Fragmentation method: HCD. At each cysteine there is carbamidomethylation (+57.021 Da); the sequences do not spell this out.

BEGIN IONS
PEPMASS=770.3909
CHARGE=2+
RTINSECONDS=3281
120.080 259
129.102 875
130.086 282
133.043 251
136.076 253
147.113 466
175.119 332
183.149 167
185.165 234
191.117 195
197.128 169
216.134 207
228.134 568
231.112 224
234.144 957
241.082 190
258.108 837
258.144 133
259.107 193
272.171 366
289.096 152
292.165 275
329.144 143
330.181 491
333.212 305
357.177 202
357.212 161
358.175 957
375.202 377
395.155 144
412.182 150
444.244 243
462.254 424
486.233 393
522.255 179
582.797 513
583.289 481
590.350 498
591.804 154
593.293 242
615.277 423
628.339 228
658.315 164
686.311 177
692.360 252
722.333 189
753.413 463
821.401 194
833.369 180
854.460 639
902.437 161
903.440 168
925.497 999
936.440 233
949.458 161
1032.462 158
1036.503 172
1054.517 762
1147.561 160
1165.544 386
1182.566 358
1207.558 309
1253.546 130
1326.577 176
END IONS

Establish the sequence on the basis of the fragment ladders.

The precursor, m/z 770.3909 with charge state 2+, has neutral mass 1538.767 Da.

y series, C-terminal residue first, counted from water plus a proton (19.018):
y1 147.113: +128.095 = K
y2 234.144: +87.031 = S
y3 333.212: +99.068 = V
y4 462.254: +129.042 = E
y5 590.350: +128.096 = K
y6 753.413: +163.063 = Y
y7 854.460: +101.047 = T
y8 925.497: +71.037 = A
Going from the last y ion to the whole peptide (MH+): 614.28 = a gap (residues unknown)

Reading the b ions from the N-terminus, with a proton (1.007) as the start:
b2 259.107: +258.100 = possibly E + E
b3 358.175: +99.068 = V
b4 486.233: +128.058 = Q
b5 615.277: +129.044 = E
b6 686.311: +71.034 = A
b? 1207.558: +521.247 = a gap (residues unknown)
MH+ - H2O - last b ion: 314.21 = a gap (residues unknown)

Reading, N- to C-terminus: <258.100>VQEATYKEVSK (unresolved stretches are given as masses).

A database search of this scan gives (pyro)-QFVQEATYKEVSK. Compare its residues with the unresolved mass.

The gap of 258.100 is (pyro)-QF, calculated 258.100.
The whole peptide comes to 1538.762 Da, against 1538.767 measured.

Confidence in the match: high
Fragment annotation:
925.497 → y8
234.144 → y2
358.175 → b3
129.102 → y1-H2O
258.108 → internal QE
854.460 → y7
228.134 → internal VQ
582.797 → y10-H2O^2+
590.350 → y5
330.181 → a3
583.289 → y10-NH3^2+
147.113 → y1
753.413 → y6
462.254 → y4
615.277 → b5
486.233 → b4
375.202 → internal FVQ
1207.558 → b10
333.212 → y3
130.086 → y1-NH3
292.165 → internal YK
120.080 → F immonium
136.076 → Y immonium
444.244 → y4-H2O
231.112 → a2
216.134 → y2-H2O
357.177 → internal VQE
259.107 → b2
522.255 → internal TYKE
686.311 → b6
658.315 → a6
357.212 → internal KEV
591.804 → y10^2+
329.144 → internal QEA
258.144 → internal KE